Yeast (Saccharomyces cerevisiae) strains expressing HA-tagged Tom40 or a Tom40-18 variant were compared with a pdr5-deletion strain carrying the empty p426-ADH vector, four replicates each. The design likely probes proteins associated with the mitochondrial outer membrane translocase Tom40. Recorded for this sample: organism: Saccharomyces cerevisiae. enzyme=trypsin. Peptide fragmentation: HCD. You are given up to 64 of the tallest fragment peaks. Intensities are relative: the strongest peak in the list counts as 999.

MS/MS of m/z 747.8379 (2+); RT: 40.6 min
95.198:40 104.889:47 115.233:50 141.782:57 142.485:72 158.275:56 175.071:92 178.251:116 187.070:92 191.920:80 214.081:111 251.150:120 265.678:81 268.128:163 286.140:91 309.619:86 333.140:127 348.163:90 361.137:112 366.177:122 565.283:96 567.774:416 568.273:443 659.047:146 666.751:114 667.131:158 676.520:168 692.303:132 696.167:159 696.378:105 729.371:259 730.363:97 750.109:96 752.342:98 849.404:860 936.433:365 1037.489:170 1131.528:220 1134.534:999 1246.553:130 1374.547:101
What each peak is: b2 (175.071), int. GE (187.070), b3-H2O (214.081), int. PTS-H2O (268.128), int. PTS (286.140), a4 (333.140), b4 (361.137), y11++ (567.774), y11++ M+1 (568.273), y7 (752.342), y8 (849.404), y9 (936.433), y10 (1037.489), y11 (1134.534), y12-NH3 (1246.553)
Call: SSGEPTSPSTSSNTR (fairly high)
Chemical formula: C57H95N19O28
Matched intensity: 60%
Bond coverage: 6 of 14
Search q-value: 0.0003
Observed mass: 1493.661 Da